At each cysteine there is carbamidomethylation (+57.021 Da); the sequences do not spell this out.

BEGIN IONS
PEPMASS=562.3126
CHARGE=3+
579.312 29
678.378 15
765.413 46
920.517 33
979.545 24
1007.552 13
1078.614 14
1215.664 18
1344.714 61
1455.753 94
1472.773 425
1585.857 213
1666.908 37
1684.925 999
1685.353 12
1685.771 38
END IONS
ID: VLQEHVK[+86.0368]SVTAPYK, fairly high
Formula: C77H125N19O23
Theoretical neutral mass: 1683.9196 Da
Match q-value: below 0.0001
Taxon: Mus musculus
Annotation: 1684.925 is precursor, 1472.773 is y12, 1585.857 is y13, 1455.753 is y12-NH3, 1344.714 is y11, 765.413 is y7, 920.517 is b7, 579.312 is y5, 979.545 is y8, 1215.664 is y10, 678.378 is y6, 1078.614 is y9, 1007.552 is b8

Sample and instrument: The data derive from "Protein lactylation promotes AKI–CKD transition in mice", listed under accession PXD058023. The biological material was derived from Mus musculus. Recorded for this sample: material: kidney. enzyme=trypsin. Acquisition was done on timsTOF Pro. These are deconvoluted peaks, so an ion of higher charge, the precursor included, can appear at its 1+ m/z.